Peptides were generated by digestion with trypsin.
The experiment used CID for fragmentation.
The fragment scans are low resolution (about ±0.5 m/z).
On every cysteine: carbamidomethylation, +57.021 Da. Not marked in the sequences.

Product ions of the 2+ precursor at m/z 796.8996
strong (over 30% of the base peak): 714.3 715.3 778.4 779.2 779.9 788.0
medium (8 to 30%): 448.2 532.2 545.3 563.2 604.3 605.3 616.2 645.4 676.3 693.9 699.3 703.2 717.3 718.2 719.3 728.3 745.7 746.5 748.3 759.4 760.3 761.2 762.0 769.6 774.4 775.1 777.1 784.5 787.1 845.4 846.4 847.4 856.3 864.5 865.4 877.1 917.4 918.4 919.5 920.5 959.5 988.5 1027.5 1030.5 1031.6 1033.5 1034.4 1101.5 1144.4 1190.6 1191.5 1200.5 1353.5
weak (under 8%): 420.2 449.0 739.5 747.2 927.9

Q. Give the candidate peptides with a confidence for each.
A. SYAAVAANAEIEDLR, 0.99

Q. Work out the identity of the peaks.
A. 532.2 = y4, 645.4 = y5, 774.4 = y6, 845.4 = y7, 959.5 = y8, 1030.5 = y9, 1101.5 = y10, 1200.5 = y11, 563.2 = b6, 748.3 = b8, 1190.6 = b12, 545.3 = b6-H2O, 788.0 = precursor-H2O 2+, 1031.6 = y9 isotope

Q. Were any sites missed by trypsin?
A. None.